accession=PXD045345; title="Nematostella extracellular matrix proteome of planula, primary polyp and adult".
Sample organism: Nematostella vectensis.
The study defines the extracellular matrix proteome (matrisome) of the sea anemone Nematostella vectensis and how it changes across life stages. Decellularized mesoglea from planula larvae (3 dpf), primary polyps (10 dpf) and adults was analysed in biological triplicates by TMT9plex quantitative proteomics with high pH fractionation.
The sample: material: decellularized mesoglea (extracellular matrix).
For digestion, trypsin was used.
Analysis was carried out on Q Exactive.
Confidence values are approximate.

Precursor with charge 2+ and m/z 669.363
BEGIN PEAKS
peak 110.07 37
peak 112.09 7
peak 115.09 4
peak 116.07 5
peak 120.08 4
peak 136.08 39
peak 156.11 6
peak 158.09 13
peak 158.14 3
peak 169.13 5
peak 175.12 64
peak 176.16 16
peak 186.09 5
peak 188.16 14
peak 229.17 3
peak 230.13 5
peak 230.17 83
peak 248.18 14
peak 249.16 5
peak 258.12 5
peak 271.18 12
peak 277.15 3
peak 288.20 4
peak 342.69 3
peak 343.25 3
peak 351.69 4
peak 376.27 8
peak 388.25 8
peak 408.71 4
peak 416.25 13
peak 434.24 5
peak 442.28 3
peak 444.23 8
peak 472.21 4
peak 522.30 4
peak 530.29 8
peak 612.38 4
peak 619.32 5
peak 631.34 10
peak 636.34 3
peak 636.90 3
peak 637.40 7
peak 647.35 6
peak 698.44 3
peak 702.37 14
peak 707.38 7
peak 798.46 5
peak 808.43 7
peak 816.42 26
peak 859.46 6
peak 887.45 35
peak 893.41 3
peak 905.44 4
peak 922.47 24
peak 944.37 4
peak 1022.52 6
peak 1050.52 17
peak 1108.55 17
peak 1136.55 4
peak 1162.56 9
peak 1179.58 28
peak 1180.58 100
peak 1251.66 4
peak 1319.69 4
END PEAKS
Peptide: [TMT6plex]-WNTANAYLR 99%
Bonds covered: 8 of 8
Residues the ladder does not order: none
Assigned peaks:
ion	m/z
imm. R-NH3	112.09
imm. Y	136.08
y1-NH3	158.09
y1	175.12
internal AN	186.09
whole tag	230.17
internal YL-CO	249.16
y2-NH3	271.18
internal YL	277.15
y2	288.20
a1	388.25
b1	416.25
y3-NH3	434.24
y4	522.30
b2	530.29
y5-NH3	619.32
b3	631.34
y5	636.34
b4	702.37
y6	707.38
y7	808.43
b5	816.42
a6	859.46
b6	887.45
y8-NH3	905.44
y8	922.47
a7	1022.52
b7	1050.52